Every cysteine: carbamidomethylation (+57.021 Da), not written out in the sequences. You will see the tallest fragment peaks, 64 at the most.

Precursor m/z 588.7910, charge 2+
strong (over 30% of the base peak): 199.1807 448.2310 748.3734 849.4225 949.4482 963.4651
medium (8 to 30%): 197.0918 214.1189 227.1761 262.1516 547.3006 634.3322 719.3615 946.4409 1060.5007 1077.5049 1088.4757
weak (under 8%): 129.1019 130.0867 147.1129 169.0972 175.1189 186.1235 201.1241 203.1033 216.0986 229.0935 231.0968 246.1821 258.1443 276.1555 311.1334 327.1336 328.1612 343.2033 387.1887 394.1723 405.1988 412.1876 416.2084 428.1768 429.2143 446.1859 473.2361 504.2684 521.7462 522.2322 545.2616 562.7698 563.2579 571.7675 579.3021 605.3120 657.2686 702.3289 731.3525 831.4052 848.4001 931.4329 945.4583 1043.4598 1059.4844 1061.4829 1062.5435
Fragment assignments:
mz,ion
175.1189,y1 +R
262.1516,y2 +S
448.2310,y3 +W
547.3006,y4 +V
634.3322,y5 +S
748.3734,y6 +N
849.4225,y7 +T
963.4651,y8 +N
1077.5049,y9 +N
214.1189,b2 +VN
328.1612,b3 +N
429.2143,b4 +T
731.3525,y6-NH3
831.4052,y7-H2O
416.2084,y7-H2O^2
945.4583,y8-H2O
946.4409,y8-NH3
473.2361,y8-H2O^2
197.0918,b2-NH3
311.1334,b3-NH3
412.1876,b4-NH3
186.1235,a2
216.0986,int. NT
229.0935,int. NN
Peptide: VNNTNSVWSR, probability 0.99
Modifications: none
Chemical formula: C49H77N17O17
Theoretical neutral mass: 1175.5683 Da
Error: -0.8 ppm
Cleavages seen: 9 of 9
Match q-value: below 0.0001
Source protein: Nuclear cap-binding protein subunit 3 (LOC113506120, A0A7E5WVB3)
Position in protein: 403-412
Precursor neutral mass: 1175.567 Da

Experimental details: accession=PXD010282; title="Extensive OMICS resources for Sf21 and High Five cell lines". Species in the dataset: Spodoptera frugiperda and Trichoplusia ni. Enzymatic digestion was performed using trypsin. Note that fragments of known charge are reported as if singly charged.